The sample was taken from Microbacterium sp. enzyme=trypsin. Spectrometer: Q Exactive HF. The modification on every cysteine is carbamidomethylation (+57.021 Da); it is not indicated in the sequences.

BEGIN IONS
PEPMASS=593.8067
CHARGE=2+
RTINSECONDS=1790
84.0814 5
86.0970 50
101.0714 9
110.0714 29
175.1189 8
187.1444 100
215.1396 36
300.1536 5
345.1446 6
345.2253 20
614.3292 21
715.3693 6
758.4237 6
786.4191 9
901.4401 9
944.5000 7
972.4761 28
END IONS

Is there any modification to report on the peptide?
Modifications to report: none.

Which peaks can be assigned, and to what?
175.12 -> y1, 345.23 -> y3, 614.33 -> y6, 715.37 -> y7, 786.42 -> y8, 901.44 -> y9, 972.48 -> y10, 215.14 -> b2, 187.14 -> a2, 300.15 -> IAD internal, 86.10 -> L/I immonium

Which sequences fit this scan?
TIADATPGDGIR (confidence 99%)

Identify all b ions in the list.
b2.

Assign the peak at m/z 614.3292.
Peak at m/z 614.3292, assigned y6: the last 6 residues (PGDGIR), charge 1+.

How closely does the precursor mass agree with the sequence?
m/z (calc) = 593.8068; error = -0.1 ppm.